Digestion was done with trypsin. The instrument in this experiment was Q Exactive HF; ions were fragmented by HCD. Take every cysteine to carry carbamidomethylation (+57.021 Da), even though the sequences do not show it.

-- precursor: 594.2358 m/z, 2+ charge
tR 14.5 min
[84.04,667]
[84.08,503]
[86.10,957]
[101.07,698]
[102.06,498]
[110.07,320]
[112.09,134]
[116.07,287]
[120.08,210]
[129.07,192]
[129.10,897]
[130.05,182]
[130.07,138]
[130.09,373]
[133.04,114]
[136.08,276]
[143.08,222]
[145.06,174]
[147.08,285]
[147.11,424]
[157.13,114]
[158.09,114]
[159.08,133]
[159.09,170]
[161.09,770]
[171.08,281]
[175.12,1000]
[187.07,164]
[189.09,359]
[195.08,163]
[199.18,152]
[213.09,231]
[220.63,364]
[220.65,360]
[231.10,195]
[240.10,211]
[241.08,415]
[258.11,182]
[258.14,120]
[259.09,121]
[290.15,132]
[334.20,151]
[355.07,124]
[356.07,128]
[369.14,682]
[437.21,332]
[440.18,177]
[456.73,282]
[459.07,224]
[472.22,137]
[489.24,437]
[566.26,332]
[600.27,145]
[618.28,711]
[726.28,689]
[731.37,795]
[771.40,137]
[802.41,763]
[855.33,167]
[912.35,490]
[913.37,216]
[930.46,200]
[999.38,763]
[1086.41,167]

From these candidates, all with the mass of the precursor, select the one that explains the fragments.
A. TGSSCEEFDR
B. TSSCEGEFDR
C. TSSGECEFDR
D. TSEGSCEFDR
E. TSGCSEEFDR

C. Matched b and y ions: 7 for A, 8 for B, 10 for C, 8 for D and 7 for E.

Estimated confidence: high
Interpreted peaks:
84.04  imm(E-H2O)
102.06  imm(E)
112.09  imm(R-NH3)
120.08  imm(F)
133.04  imm(C(cam))
158.09  y(1)-NH3
161.09  a(2)
171.08  b(2)-H2O
175.12  y(1)
189.09  b(2)
258.11  b(3)-H2O
290.15  y(2)
437.21  y(3)
566.26  y(4)
726.28  y(5)
855.33  y(6)
912.35  y(7)
999.38  y(8)
1086.41  y(9)